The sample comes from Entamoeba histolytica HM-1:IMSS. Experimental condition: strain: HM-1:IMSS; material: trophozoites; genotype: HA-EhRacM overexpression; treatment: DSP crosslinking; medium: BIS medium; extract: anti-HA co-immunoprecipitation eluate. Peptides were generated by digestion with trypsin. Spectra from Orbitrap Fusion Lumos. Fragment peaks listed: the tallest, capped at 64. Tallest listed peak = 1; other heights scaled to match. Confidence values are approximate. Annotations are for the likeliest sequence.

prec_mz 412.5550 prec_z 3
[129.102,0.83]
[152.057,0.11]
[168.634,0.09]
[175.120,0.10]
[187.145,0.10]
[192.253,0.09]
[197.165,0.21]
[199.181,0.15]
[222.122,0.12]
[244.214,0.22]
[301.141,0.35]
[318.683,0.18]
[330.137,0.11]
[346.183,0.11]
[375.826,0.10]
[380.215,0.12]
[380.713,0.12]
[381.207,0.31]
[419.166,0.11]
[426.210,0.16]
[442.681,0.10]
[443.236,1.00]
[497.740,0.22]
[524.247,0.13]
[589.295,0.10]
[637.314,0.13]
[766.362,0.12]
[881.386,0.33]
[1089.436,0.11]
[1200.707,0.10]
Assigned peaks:
- y1, 175.120
- y4++, 222.122
- y3, 346.183
- y4-NH3, 426.210
- y4, 443.236
- y9++, 497.740
- y6, 637.314
- y7, 766.362
- y8, 881.386
Top hit: KIIDEGHPGNR (0.99)
Elemental formula: C52H86N18O17
Protein match: Eukaryotic translation initiation factor eIF-5 (EHI_129770, C4M5Q8)
Position in protein: 202-212
Precursor neutral mass: 1234.643 Da
Stretches of unproven order: K1-I2, G6-H7, G9-N10